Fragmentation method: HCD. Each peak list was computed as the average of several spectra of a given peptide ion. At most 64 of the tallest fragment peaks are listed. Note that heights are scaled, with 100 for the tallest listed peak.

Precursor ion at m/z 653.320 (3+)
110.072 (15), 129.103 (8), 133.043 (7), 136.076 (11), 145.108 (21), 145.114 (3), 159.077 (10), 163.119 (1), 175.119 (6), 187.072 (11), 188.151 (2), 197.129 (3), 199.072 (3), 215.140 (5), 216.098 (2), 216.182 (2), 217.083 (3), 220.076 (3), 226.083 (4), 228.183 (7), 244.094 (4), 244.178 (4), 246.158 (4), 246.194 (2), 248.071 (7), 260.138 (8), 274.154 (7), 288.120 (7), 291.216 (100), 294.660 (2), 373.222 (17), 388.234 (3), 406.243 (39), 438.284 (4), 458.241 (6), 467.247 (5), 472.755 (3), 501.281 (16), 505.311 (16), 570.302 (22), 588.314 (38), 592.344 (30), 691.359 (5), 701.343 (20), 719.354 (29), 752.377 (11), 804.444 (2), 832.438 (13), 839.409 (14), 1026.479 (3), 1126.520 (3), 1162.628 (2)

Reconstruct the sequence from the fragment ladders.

The precursor appears at m/z 653.320 with charge 3+; its neutral mass is 1956.938 Da.

Stepping through the y ions from the C-terminus, beginning from water plus a proton (19.018):
y1 291.216: +272.198 = K(+144.10)
y2 406.243: +115.027 = D
y3 505.311: +99.068 = V
y4 592.344: +87.033 = S
y 752.377: +160.033 = a gap (could be C + G, in either order)
y 839.409: +87.032 = S
y 1126.520: +287.111 = a gap (could be T + W, in either order)
Difference between MH+ and the last y ion: 831.43 = unidentified residues

b series read N-terminus first; origin at a proton (1.007):
b1 244.178: +243.171 = V with the terminal +144.10
b2 373.222: +129.044 = E
b3 501.281: +128.059 = Q
b4 588.314: +87.033 = S
b5 719.354: +131.040 = M
b6 832.438: +113.084 = L/I

These singly charged ions give only part of the sequence: (+144.10)-VEQSML[287.111 Da]S[160.033 Da]SVDK(+144.10). L = Leu or Ile.

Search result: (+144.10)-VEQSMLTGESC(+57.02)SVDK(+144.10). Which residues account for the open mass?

TGE accounts for the 287.111 gap (calc. 287.112).
C(+57.02) accounts for the 160.033 gap (calc. 160.031).
Its calculated mass is 1956.938 Da, and the precursor gives 1956.938.

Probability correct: 99%
Matched peaks: 291.216 y1, 406.243 y2, 505.311 y3, 592.344 y4, 752.377 y5, 839.409 y6, 1126.520 y9, 244.178 b1, 373.222 b2, 501.281 b3, 588.314 b4, 719.354 b5, 832.438 b6, 388.234 y2-H2O, 570.302 b4-H2O, 701.343 b5-H2O, 216.182 a1, 691.359 a5, 804.444 a6, 159.077 internal-TG, 187.072 internal-GE, 197.129 internal-LT-H2O, 199.072 internal-ES-H2O, 215.140 internal-LT, 216.098 internal-QS, 217.083 internal-ES, 220.076 internal-SC(+57.02)-CO, 248.071 internal-SC(+57.02), 288.120 internal-TGE, 133.043 imm. C(cam), 145.108 whole tag